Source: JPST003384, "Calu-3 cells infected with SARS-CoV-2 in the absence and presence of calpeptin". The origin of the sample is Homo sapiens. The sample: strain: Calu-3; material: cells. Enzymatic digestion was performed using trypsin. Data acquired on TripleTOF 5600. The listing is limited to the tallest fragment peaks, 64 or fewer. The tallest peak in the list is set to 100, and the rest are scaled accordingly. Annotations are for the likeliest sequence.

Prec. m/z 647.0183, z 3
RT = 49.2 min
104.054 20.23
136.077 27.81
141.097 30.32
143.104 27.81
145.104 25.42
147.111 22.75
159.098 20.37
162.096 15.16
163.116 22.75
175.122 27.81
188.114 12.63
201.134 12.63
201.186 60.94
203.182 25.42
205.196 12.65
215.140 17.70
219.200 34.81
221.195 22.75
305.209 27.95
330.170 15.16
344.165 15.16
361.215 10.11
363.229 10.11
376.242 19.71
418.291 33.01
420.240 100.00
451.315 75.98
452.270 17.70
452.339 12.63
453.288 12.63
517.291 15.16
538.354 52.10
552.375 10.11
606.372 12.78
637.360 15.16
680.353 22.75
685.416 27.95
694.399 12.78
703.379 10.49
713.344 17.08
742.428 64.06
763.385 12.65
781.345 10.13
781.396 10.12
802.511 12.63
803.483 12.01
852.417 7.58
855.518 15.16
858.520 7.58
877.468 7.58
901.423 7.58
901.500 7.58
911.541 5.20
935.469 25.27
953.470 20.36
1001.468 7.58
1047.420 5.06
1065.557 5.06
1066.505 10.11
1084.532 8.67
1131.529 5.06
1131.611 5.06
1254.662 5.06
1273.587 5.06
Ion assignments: {"y_1 +K(itraq8)": 451.32, "y_2 +S": 538.35, "y_3 +F": 685.42, "y_4 +G": 742.43, "y_5 +I": 855.52, "b_1 +(itraq8)-D": 420.24, "b_2 +P": 517.29, "b_3 +Y": 680.35, "b_4 +T": 781.40, "b_6 +AT": 953.47, "b_7 +M": 1084.53, "y_10-NH3(2+)": 703.38, "b_4-H2O": 763.39, "b_6-H2O": 935.47, "b_7-H2O": 1066.51, "M immonium": 104.05, "Y immonium": 136.08, "cleaved tag": 305.21}
Call: (itraq8)-DPYTATMIGFSK(itraq8) [99%]
Explained intensity: 43%
Backbone bonds with an ion: 10 of 11
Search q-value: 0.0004
Protein match: TBC1 domain family member 15 (TBC1D15, Q8TC07)